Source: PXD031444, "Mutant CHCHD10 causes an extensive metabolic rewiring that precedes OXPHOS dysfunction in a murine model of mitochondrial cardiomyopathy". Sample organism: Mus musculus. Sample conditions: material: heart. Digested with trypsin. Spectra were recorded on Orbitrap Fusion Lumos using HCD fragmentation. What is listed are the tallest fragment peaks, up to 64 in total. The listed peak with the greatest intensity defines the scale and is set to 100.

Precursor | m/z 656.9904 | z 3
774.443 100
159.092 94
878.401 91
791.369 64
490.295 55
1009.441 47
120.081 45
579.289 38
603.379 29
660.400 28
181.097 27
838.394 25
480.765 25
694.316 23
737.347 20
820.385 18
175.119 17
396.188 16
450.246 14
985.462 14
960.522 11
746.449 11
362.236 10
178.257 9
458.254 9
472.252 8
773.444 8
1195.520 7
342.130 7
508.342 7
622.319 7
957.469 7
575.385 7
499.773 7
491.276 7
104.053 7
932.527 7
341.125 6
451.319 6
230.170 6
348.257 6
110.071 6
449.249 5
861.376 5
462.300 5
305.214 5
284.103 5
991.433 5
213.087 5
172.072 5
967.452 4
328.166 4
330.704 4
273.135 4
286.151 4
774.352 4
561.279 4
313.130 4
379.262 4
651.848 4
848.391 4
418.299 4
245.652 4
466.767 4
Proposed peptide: [+304.2071]-GQLGNWMSPDEFQR (0.99)
Molecular formula: C80[13C]7H130N22[15N]2O26S; Bonds covered: 12 of 13; Source protein: Phosphoenolpyruvate carboxykinase [GTP], mitochondrial (Pck2, Q8BH04); Position in protein: 129-142; Protein's organism: Mus musculus; Measured neutral mass: 1967.949 Da; Order not fixed by the main ion series: F12-Q13
Assignments: 104.053 -> immonium M, 120.081 -> immonium F, 159.092 -> immonium W, 172.072 -> internal GN, 175.119 -> y1, 213.087 -> internal PD, 286.151 -> y2-NH3, 305.214 -> cleaved tag, 342.130 -> internal PDE, 362.236 -> b1, 396.188 -> y6^2, 450.246 -> y3, 462.300 -> a2, 490.295 -> b2, 561.279 -> y4-H2O, 575.385 -> a3, 579.289 -> y4, 603.379 -> b3, 660.400 -> b4, 694.316 -> y5, 746.449 -> a5, 774.443 -> b5, 791.369 -> y6, 861.376 -> y7-NH3, 878.401 -> y7, 932.527 -> a6, 960.522 -> b6, 991.433 -> y8-H2O, 1009.441 -> y8, 1195.520 -> y9